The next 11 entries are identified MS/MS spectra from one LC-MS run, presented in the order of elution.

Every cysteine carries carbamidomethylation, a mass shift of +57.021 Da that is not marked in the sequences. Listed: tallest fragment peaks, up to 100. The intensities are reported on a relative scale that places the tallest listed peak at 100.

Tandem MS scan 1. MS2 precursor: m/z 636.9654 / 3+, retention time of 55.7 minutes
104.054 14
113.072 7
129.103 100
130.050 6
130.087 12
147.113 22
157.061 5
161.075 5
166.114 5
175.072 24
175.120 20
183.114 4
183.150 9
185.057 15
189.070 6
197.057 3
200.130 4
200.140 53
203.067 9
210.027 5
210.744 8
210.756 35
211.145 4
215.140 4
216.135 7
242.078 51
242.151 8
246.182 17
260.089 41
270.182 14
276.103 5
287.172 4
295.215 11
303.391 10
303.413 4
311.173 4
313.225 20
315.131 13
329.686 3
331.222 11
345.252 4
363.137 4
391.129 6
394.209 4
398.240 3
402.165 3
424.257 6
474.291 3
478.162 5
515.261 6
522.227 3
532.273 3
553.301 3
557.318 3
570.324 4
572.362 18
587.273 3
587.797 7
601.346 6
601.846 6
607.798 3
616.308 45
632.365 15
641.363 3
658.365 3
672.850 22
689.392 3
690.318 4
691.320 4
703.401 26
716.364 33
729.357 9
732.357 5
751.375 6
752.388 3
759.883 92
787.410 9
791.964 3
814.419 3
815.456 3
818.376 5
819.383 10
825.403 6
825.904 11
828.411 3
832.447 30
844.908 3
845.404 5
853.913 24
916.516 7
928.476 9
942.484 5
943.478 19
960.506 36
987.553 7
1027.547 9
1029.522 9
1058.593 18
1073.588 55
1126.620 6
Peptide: DSGMSSLGGSKDETPERR
Match probability: 99%
What each peak is:
  104.054 immonium M
  166.114 y2 2+
  175.072 a2
  175.120 y1
  185.057 b2-H2O
  203.067 b2
  242.078 b3-H2O
  260.089 b3
  276.103 internal SGM
  329.686 y5 2+
  331.222 y2
  363.137 a4
  391.129 b4
  394.209 y6 2+
  478.162 b5
  557.318 y4
  587.797 y10 2+
  607.798 y11-NH3 2+
  616.308 y11 2+
  658.365 y5
  672.850 y12 2+
  716.364 y13 2+
  751.375 y14-NH3 2+
  759.883 y14 2+
  787.410 y6
  825.403 y15 2+
  825.904 y15 2+ M+1
  844.908 y16-H2O 2+
  845.404 y16-NH3 2+
  853.913 y16 2+

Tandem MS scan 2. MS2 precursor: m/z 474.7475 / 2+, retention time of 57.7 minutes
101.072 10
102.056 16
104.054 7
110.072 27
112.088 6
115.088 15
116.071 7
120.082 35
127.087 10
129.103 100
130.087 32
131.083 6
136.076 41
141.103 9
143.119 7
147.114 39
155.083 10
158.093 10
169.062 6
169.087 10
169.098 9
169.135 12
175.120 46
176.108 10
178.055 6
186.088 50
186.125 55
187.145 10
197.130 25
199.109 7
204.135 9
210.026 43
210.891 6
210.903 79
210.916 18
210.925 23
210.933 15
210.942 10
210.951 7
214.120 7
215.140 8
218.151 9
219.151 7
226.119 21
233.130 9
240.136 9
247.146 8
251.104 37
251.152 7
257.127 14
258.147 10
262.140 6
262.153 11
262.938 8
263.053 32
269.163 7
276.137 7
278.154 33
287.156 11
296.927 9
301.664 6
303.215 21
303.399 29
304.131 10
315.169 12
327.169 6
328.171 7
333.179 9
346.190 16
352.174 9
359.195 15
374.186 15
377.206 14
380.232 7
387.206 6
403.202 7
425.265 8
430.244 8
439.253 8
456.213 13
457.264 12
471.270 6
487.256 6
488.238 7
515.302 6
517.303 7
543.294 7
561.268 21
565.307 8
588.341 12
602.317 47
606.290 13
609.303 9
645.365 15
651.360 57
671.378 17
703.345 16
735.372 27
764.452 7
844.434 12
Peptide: NVM(+15.99)AAIEGK
Match probability: 90%
What each peak is:
  102.056 immonium E
  104.054 immonium M
  129.103 y1-H2O
  130.087 y1-NH3
  147.114 y1
  186.125 a2
  204.135 y2
  214.120 b2
  315.169 y3-H2O
  333.179 y3
  517.303 y5
  588.341 y6
  671.378 y7-CH4SO
  735.372 y7

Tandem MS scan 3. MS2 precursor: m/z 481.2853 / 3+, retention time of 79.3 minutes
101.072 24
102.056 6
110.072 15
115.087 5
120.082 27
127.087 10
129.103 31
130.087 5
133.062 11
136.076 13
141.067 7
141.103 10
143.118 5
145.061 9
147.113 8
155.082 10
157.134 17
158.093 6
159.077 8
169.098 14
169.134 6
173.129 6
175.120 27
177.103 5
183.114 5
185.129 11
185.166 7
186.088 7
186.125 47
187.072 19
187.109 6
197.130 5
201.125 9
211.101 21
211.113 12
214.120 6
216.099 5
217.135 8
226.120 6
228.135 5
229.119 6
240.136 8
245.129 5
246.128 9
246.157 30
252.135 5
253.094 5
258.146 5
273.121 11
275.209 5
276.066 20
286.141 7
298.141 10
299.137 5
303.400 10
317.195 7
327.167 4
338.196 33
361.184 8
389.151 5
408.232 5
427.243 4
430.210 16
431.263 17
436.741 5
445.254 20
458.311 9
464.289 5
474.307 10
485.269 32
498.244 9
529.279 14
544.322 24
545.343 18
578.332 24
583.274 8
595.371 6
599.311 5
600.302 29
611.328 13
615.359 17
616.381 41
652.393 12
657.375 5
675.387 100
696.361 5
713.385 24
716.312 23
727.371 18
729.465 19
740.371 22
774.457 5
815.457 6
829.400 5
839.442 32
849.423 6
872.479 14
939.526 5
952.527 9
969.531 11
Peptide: KDVQEIIAAAQKK
Match probability: 90%
What each peak is:
  101.072 immonium Q
  102.056 immonium E
  129.103 y1-H2O
  130.087 y1-NH3
  147.113 y1
  226.120 b2-H2O
  275.209 y2
  474.307 y4
  545.343 y5
  583.274 b5-NH3
  600.302 b5
  616.381 y6
  657.375 y12 2+
  696.361 b6-NH3
  713.385 b6
  729.465 y7
Likely also present: NVDCIVEIHDAR, 3+, precursor 480.90. Ions: y1 175.120, b2 214.120, y2 246.157, y3 361.184, y4 498.244, y5 611.328, y6 740.371, y7 839.442, y8 952.527

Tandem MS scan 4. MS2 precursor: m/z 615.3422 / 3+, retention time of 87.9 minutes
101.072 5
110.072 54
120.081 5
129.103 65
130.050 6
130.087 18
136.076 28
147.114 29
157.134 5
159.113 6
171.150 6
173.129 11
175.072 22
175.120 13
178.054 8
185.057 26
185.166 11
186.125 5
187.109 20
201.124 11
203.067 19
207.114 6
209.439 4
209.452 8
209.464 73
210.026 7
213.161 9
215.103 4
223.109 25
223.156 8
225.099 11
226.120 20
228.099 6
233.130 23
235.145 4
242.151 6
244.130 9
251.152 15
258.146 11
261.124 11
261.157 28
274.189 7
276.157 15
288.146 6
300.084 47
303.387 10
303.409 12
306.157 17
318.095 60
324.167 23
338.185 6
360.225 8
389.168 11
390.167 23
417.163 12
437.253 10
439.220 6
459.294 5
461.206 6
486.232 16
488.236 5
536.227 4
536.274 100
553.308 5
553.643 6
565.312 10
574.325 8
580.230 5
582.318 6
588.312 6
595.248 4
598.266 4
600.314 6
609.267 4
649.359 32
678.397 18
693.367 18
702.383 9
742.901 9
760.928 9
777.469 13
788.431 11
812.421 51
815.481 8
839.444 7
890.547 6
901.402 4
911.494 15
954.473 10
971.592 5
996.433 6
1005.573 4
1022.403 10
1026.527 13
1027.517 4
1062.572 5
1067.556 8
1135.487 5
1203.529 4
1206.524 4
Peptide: VSHLQLVLDHQDVVNK
Match probability: 99%
What each peak is:
  101.072 immonium Q
  110.072 immonium H
  129.103 y1-H2O
  130.087 y1-NH3
  147.114 y1
  159.113 a2
  187.109 b2
  244.130 y2-NH3
  261.157 y2
  306.157 b3-H2O
  324.167 b3
  338.185 internal SHL
  360.225 y3
  437.253 b4
  459.294 y4
  553.308 y14 3+
  553.643 y14 3+ M+1
  565.312 b5
  574.325 y5
  582.318 y15 3+
  678.397 b6
  693.367 b12 2+
  702.383 y6
  742.901 b13 2+
  760.928 y13 2+
  777.469 b7
  839.444 y7
  890.547 b8
  954.473 y8
  1005.573 b9
  1067.556 y9

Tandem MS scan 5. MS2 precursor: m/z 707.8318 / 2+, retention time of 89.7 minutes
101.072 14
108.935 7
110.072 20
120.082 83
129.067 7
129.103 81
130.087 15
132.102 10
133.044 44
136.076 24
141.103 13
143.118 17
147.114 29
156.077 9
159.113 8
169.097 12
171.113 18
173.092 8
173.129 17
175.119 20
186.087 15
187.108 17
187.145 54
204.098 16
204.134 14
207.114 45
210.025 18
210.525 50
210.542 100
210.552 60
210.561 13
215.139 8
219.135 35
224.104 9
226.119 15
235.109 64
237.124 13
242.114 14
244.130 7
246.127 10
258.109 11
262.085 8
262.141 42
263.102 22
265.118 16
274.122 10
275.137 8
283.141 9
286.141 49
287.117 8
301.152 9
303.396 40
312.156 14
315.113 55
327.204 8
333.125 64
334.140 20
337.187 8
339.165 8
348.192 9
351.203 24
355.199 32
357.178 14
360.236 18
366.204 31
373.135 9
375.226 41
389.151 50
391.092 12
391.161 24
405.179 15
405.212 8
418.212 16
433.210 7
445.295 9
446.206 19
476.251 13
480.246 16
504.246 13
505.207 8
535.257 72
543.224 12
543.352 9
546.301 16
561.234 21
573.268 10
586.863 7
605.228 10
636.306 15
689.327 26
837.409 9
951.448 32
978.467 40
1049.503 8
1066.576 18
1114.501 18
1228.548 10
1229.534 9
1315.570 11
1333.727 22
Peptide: VSNYDDLQEFGK
Match probability: 99%
What each peak is:
  101.072 immonium Q
  120.082 immonium F
  129.103 y1-H2O
  130.087 y1-NH3
  136.076 immonium Y
  147.114 y1
  159.113 a2
  169.097 b2-H2O
  187.108 b2
  204.134 y2
  283.141 b3-H2O
  301.152 b3
  351.203 y3
  446.206 b4-H2O
  480.246 y4
  561.234 b5-H2O
  951.448 y8
  1114.501 y9
  1228.548 y10
  1315.570 y11

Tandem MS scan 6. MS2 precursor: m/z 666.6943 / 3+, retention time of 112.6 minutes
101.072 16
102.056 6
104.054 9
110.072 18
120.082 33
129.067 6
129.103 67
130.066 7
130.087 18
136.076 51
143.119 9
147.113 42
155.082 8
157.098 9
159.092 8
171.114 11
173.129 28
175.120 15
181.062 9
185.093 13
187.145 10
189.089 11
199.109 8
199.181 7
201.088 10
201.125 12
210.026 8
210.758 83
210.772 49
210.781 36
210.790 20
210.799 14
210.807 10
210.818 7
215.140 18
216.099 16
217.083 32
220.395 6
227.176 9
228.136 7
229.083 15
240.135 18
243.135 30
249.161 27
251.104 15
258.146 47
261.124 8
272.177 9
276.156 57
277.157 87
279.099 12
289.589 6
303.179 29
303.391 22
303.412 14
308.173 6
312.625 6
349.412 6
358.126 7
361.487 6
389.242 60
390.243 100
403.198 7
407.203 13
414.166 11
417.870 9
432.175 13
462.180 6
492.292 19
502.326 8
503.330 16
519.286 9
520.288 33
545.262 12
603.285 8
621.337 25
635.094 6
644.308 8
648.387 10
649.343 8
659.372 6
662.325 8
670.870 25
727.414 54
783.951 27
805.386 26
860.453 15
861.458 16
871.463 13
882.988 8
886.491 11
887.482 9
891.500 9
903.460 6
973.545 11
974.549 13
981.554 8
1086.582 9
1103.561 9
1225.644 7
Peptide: TDSQILVLTNLRPEDAGR
Match probability: 90%
What each peak is:
  101.072 immonium Q
  102.056 immonium E
  175.120 y1
  189.089 a2
  217.083 b2
  303.179 y3
  414.166 b4-H2O
  432.175 b4
  545.262 b5
  621.337 y11 2+
  644.308 y6
  670.870 y12 2+
  727.414 y13 2+
  783.951 y14 2+
  882.988 y16-NH3 2+
  891.500 y16 2+

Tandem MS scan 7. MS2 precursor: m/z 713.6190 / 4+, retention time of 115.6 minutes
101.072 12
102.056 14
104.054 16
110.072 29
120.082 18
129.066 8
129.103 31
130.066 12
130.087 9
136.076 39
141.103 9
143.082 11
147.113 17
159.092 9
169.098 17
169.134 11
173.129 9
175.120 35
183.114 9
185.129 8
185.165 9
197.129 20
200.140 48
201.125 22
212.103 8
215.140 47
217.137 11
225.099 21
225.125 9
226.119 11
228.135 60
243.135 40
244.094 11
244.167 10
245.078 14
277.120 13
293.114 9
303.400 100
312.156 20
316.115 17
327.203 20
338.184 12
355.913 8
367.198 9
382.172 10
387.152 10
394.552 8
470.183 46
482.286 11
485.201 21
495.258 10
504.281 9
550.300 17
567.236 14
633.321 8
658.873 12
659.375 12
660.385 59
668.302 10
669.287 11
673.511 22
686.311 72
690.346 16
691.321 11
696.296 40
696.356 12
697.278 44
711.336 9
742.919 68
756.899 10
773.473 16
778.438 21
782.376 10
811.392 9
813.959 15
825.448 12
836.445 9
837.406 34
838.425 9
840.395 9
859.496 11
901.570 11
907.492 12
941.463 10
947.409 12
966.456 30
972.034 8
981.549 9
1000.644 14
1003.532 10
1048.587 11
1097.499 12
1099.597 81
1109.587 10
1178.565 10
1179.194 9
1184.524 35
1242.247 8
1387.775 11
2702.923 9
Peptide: GAPVENEAAAEDAAAPASGGDVKIPQLFR
Match probability: 90%
What each peak is:
  101.072 a2
  102.056 immonium E
  120.082 immonium F
  129.066 b2
  175.120 y1
  226.119 b3
  658.873 y12 2+
  659.375 y12 2+ M+1
  660.385 y5
  742.919 y14 2+
  773.473 y6
  778.438 y15 2+
  813.959 y16 2+
  901.570 y7
  1000.644 y8
  1387.775 y13

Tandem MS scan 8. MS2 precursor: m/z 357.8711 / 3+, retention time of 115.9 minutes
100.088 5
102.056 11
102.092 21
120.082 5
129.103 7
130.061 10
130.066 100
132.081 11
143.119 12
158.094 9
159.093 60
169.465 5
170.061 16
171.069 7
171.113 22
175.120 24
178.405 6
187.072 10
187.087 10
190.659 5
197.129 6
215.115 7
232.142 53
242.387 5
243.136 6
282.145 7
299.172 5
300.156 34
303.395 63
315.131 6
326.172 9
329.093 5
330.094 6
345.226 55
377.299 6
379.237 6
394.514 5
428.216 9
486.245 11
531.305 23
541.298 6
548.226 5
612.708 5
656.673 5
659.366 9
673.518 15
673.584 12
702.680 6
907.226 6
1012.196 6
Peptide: LGEIGAWLGR
Match probability: 99%
What each peak is:
  102.056 immonium E
  143.119 a2
  158.094 y1-NH3
  159.093 immonium W
  171.113 b2
  175.120 y1
  187.072 internal GE
  215.115 y2-NH3
  232.142 y2
  243.136 internal EI
  282.145 b3-H2O
  300.156 b3
  345.226 y3
  531.305 y4
  541.298 b6
  659.366 y6

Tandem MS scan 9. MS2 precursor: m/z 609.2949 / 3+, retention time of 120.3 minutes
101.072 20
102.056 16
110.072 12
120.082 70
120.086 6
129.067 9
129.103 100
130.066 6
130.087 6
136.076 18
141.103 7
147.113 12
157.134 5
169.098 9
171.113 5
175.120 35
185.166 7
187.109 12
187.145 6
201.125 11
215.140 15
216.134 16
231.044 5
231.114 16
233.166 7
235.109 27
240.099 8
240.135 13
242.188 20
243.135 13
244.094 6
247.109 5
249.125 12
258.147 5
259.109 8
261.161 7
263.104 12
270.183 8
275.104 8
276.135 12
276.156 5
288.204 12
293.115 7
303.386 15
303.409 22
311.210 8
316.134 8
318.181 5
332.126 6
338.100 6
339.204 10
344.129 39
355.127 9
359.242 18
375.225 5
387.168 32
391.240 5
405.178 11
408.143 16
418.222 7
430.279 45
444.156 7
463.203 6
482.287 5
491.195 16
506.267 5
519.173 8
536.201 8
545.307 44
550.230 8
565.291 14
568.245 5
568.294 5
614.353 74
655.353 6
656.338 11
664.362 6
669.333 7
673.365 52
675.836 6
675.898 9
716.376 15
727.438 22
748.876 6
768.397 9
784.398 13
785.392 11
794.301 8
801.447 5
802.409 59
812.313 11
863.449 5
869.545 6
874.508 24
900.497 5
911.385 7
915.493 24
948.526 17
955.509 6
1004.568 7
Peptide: EFQYEDVLEQDAALR
Match probability: 99%
What each peak is:
  101.072 immonium Q
  102.056 a1
  120.082 immonium F
  136.076 immonium Y
  175.120 y1
  249.125 a2
  259.109 b2-H2O
  288.204 y2
  359.242 y3
  387.168 b3-H2O
  405.178 b3
  408.143 internal YED
  430.279 y4
  536.201 internal QYED
  545.307 y5
  550.230 b4-H2O
  568.245 b4
  655.353 y6-H2O
  656.338 y6-NH3
  673.365 y6
  784.398 y7-H2O
  794.301 b6-H2O
  802.409 y7
  812.313 b6
  911.385 b7
  915.493 y8

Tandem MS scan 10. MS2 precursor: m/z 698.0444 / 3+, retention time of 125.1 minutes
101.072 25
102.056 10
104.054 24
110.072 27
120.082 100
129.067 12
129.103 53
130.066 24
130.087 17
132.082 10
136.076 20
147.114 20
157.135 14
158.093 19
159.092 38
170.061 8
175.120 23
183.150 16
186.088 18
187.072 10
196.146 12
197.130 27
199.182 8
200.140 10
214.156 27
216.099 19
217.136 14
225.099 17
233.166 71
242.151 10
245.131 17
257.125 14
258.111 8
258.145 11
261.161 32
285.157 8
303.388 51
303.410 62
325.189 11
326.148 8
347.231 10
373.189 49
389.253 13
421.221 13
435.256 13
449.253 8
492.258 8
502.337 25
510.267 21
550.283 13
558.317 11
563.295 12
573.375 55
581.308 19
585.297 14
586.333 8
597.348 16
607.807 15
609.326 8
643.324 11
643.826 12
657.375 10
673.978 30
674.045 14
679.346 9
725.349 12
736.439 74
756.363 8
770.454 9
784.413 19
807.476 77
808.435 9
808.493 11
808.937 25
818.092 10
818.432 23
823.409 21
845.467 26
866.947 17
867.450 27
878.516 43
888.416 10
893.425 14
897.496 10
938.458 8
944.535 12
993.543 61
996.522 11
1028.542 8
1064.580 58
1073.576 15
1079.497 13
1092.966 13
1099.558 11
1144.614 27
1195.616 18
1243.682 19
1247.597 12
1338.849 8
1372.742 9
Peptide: WSRKPEIMADAAYAILTR
Match probability: 99%
What each peak is:
  102.056 immonium E
  104.054 immonium M
  136.076 immonium Y
  158.093 y1-NH3
  159.092 immonium W
  175.120 y1
  258.111 internal ADA
  389.253 y3
  449.253 b7 2+
  502.337 y4
  558.317 b4
  573.375 y5
  607.807 b10 2+
  643.324 b11 2+
  643.826 b11 2+ M+1
  736.439 y6
  784.413 b6
  807.476 y7
  878.516 y8
  897.496 b7
  993.543 y9
  1028.542 b8
  1064.580 y10
  1195.616 y11

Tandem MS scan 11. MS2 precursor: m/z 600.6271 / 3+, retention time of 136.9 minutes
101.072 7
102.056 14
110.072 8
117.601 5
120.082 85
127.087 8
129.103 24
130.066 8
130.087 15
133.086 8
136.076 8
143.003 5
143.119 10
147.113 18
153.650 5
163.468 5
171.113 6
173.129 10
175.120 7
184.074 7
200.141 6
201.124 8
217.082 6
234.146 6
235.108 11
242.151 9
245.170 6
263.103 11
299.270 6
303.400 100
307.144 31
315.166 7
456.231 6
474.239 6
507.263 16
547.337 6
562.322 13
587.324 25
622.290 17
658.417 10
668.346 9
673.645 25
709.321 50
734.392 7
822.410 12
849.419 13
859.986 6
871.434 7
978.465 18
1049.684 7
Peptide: KMVDIFDELSDSLCK
Match probability: 99%
What each peak is:
  102.056 immonium E
  120.082 immonium F
  129.103 y1-H2O
  130.087 y1-NH3
  147.113 y1
  173.129 internal LS-CO
  201.124 internal LS
  235.108 internal FD-CO
  263.103 internal FD
  307.144 y2
  456.231 b4-H2O
  474.239 b4
  507.263 y4
  587.324 b5
  622.290 y5
  709.321 y6
  734.392 b6
  822.410 y7
  849.419 b7
  978.465 b8

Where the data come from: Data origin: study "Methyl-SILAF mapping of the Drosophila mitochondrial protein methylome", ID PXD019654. Sample organism: Drosophila melanogaster. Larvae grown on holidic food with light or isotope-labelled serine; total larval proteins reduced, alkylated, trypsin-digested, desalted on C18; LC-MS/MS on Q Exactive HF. Protease for the digest: trypsin. Fragmentation used: HCD.